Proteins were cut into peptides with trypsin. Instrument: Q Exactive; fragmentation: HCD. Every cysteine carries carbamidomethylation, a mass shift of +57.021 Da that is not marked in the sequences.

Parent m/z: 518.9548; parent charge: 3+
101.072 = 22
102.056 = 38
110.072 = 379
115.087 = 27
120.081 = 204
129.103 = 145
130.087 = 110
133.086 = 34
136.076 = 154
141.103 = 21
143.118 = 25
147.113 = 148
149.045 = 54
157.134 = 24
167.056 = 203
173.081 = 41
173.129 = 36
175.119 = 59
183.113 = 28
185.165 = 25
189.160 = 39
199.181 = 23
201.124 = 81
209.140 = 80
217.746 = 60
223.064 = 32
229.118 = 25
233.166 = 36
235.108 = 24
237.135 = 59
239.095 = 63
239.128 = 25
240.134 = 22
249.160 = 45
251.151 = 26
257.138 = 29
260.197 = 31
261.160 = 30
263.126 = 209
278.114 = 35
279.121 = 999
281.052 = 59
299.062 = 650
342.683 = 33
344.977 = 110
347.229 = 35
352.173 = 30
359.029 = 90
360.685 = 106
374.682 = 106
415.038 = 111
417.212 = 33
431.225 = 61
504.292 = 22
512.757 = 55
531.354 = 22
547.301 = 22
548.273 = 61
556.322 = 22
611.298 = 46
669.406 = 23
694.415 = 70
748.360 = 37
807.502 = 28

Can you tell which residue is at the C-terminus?
K, lysine.

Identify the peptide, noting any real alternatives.
  HVM(ox)LNHLYALSIK	0.99

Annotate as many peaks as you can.
110.072 [imm(H)] | 129.103 [y1-H2O+] | 130.087 [y1-NH3+] | 136.076 [imm(Y)] | 147.113 [y1+] | 209.140 [a2+] | 237.135 [b2+] | 260.197 [y2+] | 347.229 [y3+] | 374.682 [b6++] | 431.225 [b7++] | 512.757 [b8++] | 531.354 [y5+] | 547.301 [b5-CH4SO+] | 548.273 [b9++] | 611.298 [b5+] | 694.415 [y6+] | 748.360 [b6+] | 807.502 [y7+]

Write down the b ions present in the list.
b2, b5, b6, b7, b8 and b9.

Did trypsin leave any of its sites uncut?
No missed sites.